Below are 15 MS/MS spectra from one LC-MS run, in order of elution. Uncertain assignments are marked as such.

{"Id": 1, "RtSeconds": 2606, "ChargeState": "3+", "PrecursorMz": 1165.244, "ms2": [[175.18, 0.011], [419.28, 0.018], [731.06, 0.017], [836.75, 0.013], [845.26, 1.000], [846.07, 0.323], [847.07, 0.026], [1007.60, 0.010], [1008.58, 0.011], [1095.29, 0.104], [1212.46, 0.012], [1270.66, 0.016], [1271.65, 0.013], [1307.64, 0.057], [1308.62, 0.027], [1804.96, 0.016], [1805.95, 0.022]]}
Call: VTSVGEDWAILVWEPPKYDGGQPVTGYLMER with an M+1 precursor
Confidence: unlikely, 30%
Ions assigned:
mz,ion
175.18,y1
1270.66,b12
1271.65,b12 13C
1307.64,y12
1308.62,y12 13C

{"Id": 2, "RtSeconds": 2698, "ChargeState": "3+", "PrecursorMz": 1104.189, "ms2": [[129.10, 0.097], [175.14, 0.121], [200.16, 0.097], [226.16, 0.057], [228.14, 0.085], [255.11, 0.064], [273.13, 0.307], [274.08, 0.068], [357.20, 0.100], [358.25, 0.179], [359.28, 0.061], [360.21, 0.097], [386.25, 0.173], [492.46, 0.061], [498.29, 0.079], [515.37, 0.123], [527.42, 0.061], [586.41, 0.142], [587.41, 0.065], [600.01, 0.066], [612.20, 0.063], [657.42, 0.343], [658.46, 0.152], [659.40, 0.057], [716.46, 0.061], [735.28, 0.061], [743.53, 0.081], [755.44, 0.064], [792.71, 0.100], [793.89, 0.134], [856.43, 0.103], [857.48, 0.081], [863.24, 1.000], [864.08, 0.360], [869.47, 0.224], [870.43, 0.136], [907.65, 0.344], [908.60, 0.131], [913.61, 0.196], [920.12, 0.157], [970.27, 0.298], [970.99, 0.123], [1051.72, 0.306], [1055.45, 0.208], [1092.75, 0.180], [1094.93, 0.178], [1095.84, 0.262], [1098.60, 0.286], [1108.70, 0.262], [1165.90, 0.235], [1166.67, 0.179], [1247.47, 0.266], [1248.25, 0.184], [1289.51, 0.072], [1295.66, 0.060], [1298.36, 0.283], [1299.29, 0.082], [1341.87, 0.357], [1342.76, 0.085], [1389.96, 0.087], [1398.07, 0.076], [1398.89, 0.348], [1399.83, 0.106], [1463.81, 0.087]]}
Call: ASNLENSTYDLYTIPKDADSQNPDAPEGKR with an M+1 precursor
Confidence: unlikely, 35%
Not ruled out: ASNLENSTYDLYTIPKDADSQ[+0.9840]NPDAPEGKR [unlikely, 30%]; ASNLENSTYDLYTIPKDADSQN[+0.9840]PDAPEGKR [unlikely, 15%]
Ions assigned under the best match:
mz,ion
175.14,y1
255.11,b3-18
273.13,b3
358.25,a4
360.21,y3
386.25,b4
492.46,y9^2+
498.29,b5-17
515.37,b5
586.41,y5
587.41,y5 13C
600.01,y11^2+
612.20,b6-17
657.42,y6
658.46,y6 13C
716.46,b7
755.44,y7-17
863.24,y16^2+
869.47,y8
870.43,y8 13C
970.27,y18^2+
1051.72,y19^2+
1165.90,y21^2+
1247.47,y22^2+
1295.66,y12-18
1398.07,y25^2+

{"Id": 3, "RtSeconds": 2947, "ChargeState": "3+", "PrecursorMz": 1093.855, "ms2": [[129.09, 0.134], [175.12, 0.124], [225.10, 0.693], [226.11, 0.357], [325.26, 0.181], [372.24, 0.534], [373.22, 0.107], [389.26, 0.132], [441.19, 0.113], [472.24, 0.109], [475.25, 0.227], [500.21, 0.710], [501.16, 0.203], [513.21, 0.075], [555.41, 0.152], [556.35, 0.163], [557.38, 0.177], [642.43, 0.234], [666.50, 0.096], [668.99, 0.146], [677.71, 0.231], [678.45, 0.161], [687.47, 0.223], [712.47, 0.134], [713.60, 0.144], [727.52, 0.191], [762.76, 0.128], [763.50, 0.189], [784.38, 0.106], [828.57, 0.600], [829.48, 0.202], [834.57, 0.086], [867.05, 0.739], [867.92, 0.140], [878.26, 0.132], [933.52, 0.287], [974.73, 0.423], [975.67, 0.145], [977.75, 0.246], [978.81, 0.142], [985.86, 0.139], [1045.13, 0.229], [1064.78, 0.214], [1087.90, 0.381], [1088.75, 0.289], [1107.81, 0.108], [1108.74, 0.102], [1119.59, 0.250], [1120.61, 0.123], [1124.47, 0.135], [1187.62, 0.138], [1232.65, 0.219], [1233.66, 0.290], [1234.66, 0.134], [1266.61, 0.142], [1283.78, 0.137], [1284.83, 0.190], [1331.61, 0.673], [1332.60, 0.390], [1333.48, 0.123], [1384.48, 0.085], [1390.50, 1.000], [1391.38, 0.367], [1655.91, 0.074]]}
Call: SHFQPDTQNLDAVAVPKVPDSESEPDTAQR with an M+1 precursor
Confidence: likely, 70%
Ions assigned:
mz,ion
175.12,y1
225.10,b2
372.24,b3
373.22,b3 13C
472.24,a4
475.25,y4
500.21,b4
501.16,b4 13C
642.43,b11^2+ or y18^3+
666.50,y12^2+
687.47,y6
712.47,b6
727.52,b13^2+
828.57,y15^2+
878.26,y16^2+
974.73,b18^2+
1064.78,y29^3+
1087.90,precursor-18^3+
1119.59,y10
1120.61,y10 13C
1124.47,b21^2+
1233.66,y23^2+
1266.61,b11-17
1331.61,y12
1332.60,y12 13C
1390.50,y26^2+
1655.91,y15

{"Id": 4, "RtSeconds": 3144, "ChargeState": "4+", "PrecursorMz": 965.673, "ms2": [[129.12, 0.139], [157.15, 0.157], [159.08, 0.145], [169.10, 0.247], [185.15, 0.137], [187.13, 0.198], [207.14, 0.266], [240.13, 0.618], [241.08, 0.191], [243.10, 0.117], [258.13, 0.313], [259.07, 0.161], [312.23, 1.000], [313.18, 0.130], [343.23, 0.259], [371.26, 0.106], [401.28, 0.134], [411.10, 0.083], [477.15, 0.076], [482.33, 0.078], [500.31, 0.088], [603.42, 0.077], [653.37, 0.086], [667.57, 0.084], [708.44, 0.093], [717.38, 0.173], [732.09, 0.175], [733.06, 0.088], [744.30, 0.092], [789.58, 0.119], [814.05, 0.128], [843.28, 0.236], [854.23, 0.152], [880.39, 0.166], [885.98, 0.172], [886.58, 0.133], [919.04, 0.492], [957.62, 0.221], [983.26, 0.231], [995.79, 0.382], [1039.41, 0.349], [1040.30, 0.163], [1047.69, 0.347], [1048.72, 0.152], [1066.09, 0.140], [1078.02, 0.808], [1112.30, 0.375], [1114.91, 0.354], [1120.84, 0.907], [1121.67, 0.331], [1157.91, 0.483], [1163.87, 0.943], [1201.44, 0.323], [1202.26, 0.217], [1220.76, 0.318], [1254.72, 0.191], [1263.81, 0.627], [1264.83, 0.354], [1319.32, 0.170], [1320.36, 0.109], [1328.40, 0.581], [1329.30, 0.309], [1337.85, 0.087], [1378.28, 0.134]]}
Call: VSALEEDMDDVESSEEEEEEDEKLERVPSPDHR with an M+1 precursor
Confidence: probable, 85%
Ions assigned:
mz,ion
159.08,a2
169.10,b2-18
187.13,b2
240.13,b3-18
258.13,b3
312.23,y2
343.23,a4
371.26,b4
500.31,b5
603.42,y10^2+
667.57,y11^2+ or b12^2+
708.44,y6
732.09,y12^2+
744.30,b7
814.05,y20^3+
854.23,y14^2+
885.98,y22^3+
919.04,y23^3+
983.26,y16^2+
995.79,y25^3+
1039.41,y26^3+
1047.69,y17^2+
1112.30,y18^2+
1120.84,y28^3+
1163.87,y29^3+
1201.44,y30^3+
1254.72,y21-18^2+ or b22-18^2+
1263.81,y21^2+ or b22^2+
1319.32,y22-18^2+ or b23-17^2+
1328.40,y22^2+

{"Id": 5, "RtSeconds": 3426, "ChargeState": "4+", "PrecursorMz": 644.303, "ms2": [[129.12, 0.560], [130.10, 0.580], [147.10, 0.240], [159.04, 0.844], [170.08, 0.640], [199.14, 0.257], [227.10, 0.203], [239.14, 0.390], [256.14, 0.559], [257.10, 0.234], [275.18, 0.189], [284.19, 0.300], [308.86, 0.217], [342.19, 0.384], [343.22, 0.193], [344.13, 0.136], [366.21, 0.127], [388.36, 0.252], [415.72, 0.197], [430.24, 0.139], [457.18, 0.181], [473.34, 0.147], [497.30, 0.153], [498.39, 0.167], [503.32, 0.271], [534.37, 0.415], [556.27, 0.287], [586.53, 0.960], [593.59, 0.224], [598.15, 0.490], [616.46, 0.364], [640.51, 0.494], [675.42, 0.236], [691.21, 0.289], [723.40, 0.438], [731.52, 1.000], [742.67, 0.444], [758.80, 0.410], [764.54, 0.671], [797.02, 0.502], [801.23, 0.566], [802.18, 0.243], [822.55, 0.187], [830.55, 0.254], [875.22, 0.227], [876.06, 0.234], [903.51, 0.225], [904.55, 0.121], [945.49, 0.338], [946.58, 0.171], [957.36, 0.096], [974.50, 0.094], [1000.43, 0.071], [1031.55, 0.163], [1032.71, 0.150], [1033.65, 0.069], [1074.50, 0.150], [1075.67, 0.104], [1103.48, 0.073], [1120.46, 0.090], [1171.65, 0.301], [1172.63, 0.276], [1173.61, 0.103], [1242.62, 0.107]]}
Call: WPPEDDVC[+31.9898]KTEAPEDVDLDLKK
Confidence: probable, 85%
Ions assigned:
mz,ion
129.12,y1-18
130.10,y1-17
147.10,y1
159.04,imm(W)
256.14,a2
275.18,y2
284.19,b2
308.86,y5^2+
366.21,y6^2+
388.36,y3
473.34,y8^2+
503.32,y4
534.37,y14^3+
586.53,y10^2+
616.46,y5
731.52,y6
764.54,y20^3+
797.02,y21^3+
801.23,y14^2+
830.55,y7
945.49,y8
946.58,y8 13C
974.50,b8
1074.50,a9 or y9
1171.65,y10
1172.63,y10 13C
1242.62,y11

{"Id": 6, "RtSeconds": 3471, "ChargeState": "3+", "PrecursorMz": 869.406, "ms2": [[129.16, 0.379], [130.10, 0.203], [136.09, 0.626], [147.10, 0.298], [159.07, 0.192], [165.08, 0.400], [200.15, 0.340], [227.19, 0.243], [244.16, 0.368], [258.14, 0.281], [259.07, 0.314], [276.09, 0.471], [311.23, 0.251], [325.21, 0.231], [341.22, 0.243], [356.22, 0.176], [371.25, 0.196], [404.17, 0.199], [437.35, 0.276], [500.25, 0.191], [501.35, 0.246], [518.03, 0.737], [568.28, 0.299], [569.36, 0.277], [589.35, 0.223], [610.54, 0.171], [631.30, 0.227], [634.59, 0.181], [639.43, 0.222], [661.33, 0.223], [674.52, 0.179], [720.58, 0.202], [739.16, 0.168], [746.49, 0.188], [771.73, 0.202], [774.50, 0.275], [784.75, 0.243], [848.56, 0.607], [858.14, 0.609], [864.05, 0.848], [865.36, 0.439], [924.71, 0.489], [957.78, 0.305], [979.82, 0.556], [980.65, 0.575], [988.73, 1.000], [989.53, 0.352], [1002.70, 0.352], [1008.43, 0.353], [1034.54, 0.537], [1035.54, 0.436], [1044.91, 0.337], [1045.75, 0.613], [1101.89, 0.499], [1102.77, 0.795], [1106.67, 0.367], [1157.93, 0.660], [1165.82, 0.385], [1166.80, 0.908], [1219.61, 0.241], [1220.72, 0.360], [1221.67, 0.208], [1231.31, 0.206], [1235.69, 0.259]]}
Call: unidentified

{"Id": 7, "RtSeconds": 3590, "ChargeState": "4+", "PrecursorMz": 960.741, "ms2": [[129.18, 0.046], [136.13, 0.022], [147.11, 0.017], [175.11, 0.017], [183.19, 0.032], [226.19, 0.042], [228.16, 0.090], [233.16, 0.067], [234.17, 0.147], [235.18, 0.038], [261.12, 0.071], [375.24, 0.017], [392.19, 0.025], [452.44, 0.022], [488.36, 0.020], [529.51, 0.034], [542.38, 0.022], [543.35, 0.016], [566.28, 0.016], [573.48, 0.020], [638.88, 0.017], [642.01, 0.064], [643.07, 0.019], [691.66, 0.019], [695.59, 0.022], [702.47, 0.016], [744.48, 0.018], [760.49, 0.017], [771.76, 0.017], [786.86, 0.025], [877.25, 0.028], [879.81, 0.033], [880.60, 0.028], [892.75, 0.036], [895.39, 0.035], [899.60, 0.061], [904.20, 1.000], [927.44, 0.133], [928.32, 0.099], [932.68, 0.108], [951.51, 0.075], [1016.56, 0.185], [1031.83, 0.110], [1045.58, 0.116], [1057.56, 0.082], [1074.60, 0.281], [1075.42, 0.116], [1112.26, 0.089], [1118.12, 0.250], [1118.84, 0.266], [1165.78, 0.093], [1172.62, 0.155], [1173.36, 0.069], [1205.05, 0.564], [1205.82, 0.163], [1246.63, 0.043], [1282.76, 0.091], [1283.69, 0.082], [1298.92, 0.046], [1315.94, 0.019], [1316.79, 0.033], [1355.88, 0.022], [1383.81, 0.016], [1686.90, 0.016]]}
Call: INPYMSSPCHIEMILTEKEQIVPKPEEEVAQKK with an M+1 precursor
Confidence: probable, 85%
Ions assigned:
mz,ion
129.18,y1-18
136.13,imm(Y)
147.11,y1
228.16,b2
488.36,b4
529.51,y9^2+
573.48,y5
642.01,y11^2+
702.47,y6
904.20,y23^3+
1016.56,y26^3+
1045.58,y27^3+
1057.56,y9
1074.60,y28^3+
1112.26,y19^2+
1118.12,y29^3+
1172.62,y30^3+
1173.36,b20^2+
1205.05,y31^3+
1282.76,y11
1283.69,y11 13C
1298.92,y22^2+

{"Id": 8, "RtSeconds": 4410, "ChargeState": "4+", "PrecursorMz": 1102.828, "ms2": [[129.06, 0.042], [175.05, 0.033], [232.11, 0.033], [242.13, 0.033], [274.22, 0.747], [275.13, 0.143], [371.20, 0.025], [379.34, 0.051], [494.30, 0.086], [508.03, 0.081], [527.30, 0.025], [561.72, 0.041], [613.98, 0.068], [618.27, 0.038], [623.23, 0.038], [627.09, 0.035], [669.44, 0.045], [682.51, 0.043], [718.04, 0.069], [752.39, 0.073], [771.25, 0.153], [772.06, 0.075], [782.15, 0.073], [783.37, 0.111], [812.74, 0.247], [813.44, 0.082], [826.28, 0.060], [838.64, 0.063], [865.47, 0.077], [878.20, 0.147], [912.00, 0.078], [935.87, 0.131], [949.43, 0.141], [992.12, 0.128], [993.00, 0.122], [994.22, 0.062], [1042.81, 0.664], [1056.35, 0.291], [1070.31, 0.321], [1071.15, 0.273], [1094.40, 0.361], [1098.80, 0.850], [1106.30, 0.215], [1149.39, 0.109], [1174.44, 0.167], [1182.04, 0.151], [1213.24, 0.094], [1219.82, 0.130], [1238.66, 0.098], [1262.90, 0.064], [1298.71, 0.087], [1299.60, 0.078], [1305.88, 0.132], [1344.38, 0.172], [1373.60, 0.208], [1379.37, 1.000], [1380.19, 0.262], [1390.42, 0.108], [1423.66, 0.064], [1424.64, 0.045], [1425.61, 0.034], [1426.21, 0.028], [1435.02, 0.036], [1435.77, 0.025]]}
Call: KLHDEEIQELQAQIQEQHVQIDVDVSKPDLTAALRDVR with an M+1 precursor
Confidence: possible, 50%
Not ruled out: KLHDEEIQELQAQIQEQHVQ[+0.9840]IDVDVSKPDLTAALRDVR [unlikely, 20%]; KLHDEEIQELQAQIQEQ[+0.9840]HVQIDVDVSKPDLTAALRDVR [unlikely, 5%]
Ions assigned under the best match:
mz,ion
175.05,y1
242.13,b2
274.22,y2
371.20,y3-18
379.34,b3
494.30,b4
508.03,y9^2+
527.30,y4-18
561.72,b9^2+
613.98,y11^2+
618.27,b10^2+
623.23,b5
682.51,b11^2+
718.04,b12^2+
752.39,b6
771.25,y14^2+
782.15,b13^2+
783.37,y21^3+ or y7-17
838.64,b14^2+
865.47,b7
878.20,y16^2+
935.87,y17^2+
949.43,y25^3+
992.12,y26^3+ or y18^2+
1056.35,y19^2+
1149.39,b19^2+
1174.44,y21^2+
1182.04,y31^3+
1213.24,b20^2+
1238.66,y22^2+

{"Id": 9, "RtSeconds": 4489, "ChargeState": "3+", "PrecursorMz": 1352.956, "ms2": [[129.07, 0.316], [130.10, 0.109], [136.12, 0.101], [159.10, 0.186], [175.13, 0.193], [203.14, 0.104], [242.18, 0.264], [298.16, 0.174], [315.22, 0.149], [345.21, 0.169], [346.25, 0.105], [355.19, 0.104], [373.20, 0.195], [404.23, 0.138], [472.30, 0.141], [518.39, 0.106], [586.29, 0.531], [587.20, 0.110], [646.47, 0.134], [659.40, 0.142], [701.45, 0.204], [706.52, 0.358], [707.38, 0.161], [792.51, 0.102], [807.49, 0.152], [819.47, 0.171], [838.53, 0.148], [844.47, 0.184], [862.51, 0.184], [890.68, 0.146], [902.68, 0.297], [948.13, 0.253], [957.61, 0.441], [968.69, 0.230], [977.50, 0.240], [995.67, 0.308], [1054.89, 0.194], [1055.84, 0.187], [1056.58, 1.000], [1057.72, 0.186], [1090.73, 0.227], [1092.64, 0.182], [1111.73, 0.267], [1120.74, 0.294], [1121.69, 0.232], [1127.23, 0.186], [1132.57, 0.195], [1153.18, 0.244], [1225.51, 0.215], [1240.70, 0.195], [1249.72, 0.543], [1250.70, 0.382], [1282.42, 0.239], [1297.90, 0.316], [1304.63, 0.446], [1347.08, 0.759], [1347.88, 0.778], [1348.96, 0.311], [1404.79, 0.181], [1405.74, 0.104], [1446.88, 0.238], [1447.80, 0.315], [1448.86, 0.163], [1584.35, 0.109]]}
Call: RFEIINAIYEPTEEECEWKPDEEDEVSEELKEK with an M+1 precursor
Confidence: possible, 60%
Ions assigned:
mz,ion
129.07,a1 or y1-18
136.12,imm(Y)
159.10,imm(W)
404.23,y3
518.39,a4
646.47,y5
659.40,b5
838.53,y14^2+
844.47,b7
862.51,y7
957.61,b8
995.67,y16^2+
1090.73,y9
1092.64,a9
1111.73,y18^2+
1120.74,b9
1121.69,b9 13C
1127.23,b18^2+
1240.70,y20^2+
1249.72,b10
1250.70,b10 13C
1447.80,b12
1448.86,b12 13C

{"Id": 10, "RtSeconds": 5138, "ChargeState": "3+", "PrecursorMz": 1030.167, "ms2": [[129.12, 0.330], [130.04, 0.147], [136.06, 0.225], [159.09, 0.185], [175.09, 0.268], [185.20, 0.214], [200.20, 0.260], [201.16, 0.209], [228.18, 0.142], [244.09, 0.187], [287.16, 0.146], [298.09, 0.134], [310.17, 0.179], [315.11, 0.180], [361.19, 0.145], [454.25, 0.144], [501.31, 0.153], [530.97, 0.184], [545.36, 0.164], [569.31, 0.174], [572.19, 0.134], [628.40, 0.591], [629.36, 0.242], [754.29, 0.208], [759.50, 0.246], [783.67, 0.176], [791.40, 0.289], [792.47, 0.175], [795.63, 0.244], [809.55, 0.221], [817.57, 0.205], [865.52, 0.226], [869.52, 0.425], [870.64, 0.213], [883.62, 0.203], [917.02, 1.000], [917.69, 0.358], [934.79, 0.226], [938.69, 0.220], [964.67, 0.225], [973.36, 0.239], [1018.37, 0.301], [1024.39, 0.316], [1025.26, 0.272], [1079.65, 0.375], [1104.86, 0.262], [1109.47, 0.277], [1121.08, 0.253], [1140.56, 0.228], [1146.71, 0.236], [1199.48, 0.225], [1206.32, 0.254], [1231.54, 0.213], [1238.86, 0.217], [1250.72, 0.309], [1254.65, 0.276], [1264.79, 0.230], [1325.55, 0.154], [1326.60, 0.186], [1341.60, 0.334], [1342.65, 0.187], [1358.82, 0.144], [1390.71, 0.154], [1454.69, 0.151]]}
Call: CDIDIRKDLYANNVLSGGTTM[+15.9949]YPGIADR with an M+1 precursor
Confidence: probable, 85%
Ions assigned:
mz,ion
136.06,imm(Y)
175.09,y1
361.19,y3
628.40,y6
629.36,y6 13C
791.40,y7
792.47,y7 13C
817.57,b14^2+
917.69,b16^2+
1140.56,y10
1254.65,y12
1264.79,y23^2+
1341.60,y13
1342.65,y13 13C
1390.71,b26-18^2+
1454.69,y14

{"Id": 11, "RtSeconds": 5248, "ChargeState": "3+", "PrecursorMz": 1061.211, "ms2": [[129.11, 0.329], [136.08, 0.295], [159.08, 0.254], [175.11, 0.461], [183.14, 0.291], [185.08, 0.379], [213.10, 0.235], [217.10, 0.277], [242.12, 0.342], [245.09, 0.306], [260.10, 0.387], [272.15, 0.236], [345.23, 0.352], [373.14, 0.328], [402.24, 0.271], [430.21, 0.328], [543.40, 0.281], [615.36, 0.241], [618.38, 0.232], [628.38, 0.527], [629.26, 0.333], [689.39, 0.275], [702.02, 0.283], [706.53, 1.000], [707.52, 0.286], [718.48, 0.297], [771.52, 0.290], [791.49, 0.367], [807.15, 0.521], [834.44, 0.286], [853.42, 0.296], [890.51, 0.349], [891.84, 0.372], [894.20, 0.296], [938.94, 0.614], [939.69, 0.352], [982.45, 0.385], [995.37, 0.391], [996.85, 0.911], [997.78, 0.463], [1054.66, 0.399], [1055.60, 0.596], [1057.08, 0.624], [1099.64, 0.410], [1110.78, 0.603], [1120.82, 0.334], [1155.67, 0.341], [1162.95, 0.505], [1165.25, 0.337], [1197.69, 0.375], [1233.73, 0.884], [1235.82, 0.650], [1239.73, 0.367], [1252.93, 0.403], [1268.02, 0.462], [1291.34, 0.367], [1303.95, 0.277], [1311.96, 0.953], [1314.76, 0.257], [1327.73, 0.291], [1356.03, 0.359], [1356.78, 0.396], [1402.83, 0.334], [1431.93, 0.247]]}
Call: unidentified

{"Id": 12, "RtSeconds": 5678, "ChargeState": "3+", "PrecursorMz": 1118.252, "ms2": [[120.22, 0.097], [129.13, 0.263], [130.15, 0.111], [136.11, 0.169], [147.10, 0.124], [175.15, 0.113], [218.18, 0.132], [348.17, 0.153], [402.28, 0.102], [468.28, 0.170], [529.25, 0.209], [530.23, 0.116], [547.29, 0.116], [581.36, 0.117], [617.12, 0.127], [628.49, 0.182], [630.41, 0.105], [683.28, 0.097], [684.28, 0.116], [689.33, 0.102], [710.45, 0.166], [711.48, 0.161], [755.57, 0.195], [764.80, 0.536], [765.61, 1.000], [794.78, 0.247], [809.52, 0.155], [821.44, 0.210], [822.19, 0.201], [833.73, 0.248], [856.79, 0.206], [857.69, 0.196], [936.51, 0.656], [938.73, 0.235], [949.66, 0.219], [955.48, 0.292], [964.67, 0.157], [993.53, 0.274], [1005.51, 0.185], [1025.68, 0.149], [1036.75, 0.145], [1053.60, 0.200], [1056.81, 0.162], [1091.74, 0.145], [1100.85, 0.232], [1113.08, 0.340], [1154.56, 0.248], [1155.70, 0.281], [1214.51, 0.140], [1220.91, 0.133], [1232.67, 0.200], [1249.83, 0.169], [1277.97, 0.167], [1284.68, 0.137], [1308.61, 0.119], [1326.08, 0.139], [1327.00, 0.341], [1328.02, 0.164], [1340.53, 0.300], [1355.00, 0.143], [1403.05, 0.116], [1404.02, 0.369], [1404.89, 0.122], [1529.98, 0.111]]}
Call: GGGGFGGGPGPGGLQSGQTIALPAQ[+0.9840]GLIEFRDALAK
Confidence: possible, 60%
Not ruled out: GGGGFGGGPGPGGLQSGQTIALPAQGLIEFRDALAK with an M+1 precursor [unlikely, 25%]
Either deamidation, or the instrument picked a heavier isotope.
Ions assigned under the best match:
mz,ion
120.22,imm(F)
129.13,y1-18
147.10,y1
218.18,y2
348.17,a5
402.28,y4
529.25,b8-18
547.29,b8
617.12,y11^2+
683.28,b10-18
765.61,y14^2+
822.19,y15^2+
833.73,y24^3+
936.51,y28^3+
949.66,y8
955.48,y29^3+ or y18-18^2+
964.67,y18^2+
993.53,y31^3+
1091.74,y21-18^2+
1100.85,y21^2+
1232.67,y11
1249.83,y24^2+
1327.00,y26^2+
1340.53,b30^2+
1404.02,y28^2+
1529.98,y14

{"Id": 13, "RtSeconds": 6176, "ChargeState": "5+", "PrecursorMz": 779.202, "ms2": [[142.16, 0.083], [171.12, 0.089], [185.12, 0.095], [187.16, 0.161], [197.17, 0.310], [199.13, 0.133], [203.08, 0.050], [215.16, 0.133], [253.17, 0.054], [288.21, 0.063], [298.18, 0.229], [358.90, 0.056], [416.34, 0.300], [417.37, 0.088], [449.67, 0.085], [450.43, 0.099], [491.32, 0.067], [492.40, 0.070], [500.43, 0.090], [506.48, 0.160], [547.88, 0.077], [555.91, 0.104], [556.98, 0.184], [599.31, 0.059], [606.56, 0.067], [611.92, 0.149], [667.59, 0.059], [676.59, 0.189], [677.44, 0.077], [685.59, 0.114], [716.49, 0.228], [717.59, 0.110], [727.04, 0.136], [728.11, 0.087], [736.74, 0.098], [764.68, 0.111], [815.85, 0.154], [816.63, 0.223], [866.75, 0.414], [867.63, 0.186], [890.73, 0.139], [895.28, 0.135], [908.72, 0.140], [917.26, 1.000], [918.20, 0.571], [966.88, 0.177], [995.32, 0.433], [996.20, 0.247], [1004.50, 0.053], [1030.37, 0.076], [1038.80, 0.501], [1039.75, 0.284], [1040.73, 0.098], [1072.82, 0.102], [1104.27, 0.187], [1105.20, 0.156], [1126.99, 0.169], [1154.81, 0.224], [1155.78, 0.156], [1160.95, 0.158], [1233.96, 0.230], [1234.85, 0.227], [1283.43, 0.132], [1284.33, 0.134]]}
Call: LTTPTYGDLNHLVSATMSGVTTCLRFPGQLNADLRK with an M+1 precursor
Confidence: possible, 45%
Not ruled out: LTTPTYGDLNHLVSATMSGVTTCLRFPGQ[+0.9840]LNADLRK [unlikely, 20%]; LTTPTYGDLN[+0.9840]HLVSATMSGVTTCLRFPGQLNADLRK [unlikely, 10%]; LTTPTYGDLNHLVSATMSGVTTCLRFPGQLN[+0.9840]ADLRK [unlikely, 5%]
Ions assigned under the best match:
mz,ion
187.16,a2
197.17,b2-18
215.16,b2
288.21,a3
298.18,b3-18
358.90,y6^2+
416.34,y3
417.37,y3 13C
716.49,y6
717.59,y6 13C
736.74,y20^3+
866.75,y15^2+
908.72,b17^2+
917.26,y16^2+
995.32,y18^2+
1038.80,y19^2+
1104.27,y20^2+
1154.81,y21^2+
1233.96,y23^2+
1283.43,y24^2+

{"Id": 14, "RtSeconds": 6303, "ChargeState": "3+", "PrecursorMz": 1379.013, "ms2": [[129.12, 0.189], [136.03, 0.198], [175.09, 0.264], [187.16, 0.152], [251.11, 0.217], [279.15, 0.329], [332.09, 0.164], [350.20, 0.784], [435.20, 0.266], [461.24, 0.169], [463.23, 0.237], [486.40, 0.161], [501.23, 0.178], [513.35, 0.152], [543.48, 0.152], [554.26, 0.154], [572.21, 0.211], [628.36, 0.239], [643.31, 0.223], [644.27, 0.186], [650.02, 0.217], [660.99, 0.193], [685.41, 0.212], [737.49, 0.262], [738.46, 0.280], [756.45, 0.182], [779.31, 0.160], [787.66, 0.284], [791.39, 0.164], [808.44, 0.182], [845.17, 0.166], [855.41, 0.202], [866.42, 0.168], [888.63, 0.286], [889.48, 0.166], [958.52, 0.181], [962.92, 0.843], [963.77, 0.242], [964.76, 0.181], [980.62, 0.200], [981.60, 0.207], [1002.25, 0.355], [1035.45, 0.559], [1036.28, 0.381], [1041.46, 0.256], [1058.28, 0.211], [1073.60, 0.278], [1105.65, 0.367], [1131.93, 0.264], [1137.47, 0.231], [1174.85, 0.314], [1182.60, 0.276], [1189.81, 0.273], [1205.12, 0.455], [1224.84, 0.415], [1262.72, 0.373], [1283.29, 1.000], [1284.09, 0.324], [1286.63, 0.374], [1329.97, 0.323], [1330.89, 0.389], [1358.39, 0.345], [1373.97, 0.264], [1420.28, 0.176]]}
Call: MFAIYDGFEGFANGQIKEIGWADVGGWTGQGGSILGTKR with an M+1 precursor
Confidence: likely, 80%
Not ruled out: MFAIYDGFEGFAN[+0.9840]GQIKEIGWADVGGWTGQGGSILGTKR [unlikely, 5%]
Either deamidation, or the instrument picked a heavier isotope.
Ions assigned under the best match:
mz,ion
136.03,imm(Y)
175.09,y1
251.11,a2
279.15,b2
350.20,b3
461.24,y4
463.23,b4
756.45,y7-18
787.66,y16^2+
845.17,y17^2+
888.63,y9
889.48,y9 13C
1002.25,y20^2+
1073.60,y11
1174.85,y12
1224.84,y35^3+
1262.72,y36^3+
1330.89,b24^2+

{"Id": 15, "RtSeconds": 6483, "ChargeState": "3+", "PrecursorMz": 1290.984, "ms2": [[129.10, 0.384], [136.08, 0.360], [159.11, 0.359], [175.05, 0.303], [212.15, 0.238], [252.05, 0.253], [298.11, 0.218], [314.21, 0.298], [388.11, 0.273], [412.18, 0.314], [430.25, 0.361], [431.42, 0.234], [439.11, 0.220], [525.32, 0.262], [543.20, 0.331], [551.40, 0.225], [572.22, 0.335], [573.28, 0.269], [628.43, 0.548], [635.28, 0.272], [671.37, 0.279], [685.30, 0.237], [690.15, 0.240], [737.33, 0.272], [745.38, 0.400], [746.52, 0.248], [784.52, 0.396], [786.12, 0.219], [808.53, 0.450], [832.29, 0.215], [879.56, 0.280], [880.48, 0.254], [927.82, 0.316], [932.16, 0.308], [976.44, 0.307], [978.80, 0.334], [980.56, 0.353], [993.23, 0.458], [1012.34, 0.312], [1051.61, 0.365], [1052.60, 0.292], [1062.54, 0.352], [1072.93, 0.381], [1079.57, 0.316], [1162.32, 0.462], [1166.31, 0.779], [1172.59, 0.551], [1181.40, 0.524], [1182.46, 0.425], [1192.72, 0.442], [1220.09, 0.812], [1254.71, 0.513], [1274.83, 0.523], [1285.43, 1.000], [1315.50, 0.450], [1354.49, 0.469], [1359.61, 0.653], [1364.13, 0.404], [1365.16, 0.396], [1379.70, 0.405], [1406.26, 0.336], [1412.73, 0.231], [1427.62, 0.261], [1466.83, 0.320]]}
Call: VNDTIQIDLETGKITDFIKFDTGNLCMVTGGAN[+0.9840]LGR
Confidence: possible, 50%
Not ruled out: VNDTIQIDLETGKITDFIKFDTGNLCMVTGGANLGR[+0.9840] [unlikely, 5%]
The site of the modification is ambiguous.
Ions assigned under the best match:
mz,ion
175.05,y1
430.25,b4
525.32,b5-18
543.20,b5
671.37,b6
784.52,b7
927.82,y18^2+
976.44,y10
1079.57,y11
1166.31,y22^2+
1192.72,y12
1220.09,y34^3+
1254.71,b22^2+
1285.43,precursor-18^3+
1315.50,y25^2+
1427.62,b13

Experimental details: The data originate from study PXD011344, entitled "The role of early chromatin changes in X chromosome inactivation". The biological material was derived from Mus musculus. The sample: strain: TX1072 female embryonic stem cell line or derived clone; material: embryonic stem cell nuclear extract; extract: anti-FLAG immunoprecipitation, on-bead digest. The proteins were cleaved with trypsin. Spectra were recorded on Orbitrap Fusion using HCD fragmentation. The fragment scans are low resolution (about ±0.5 m/z).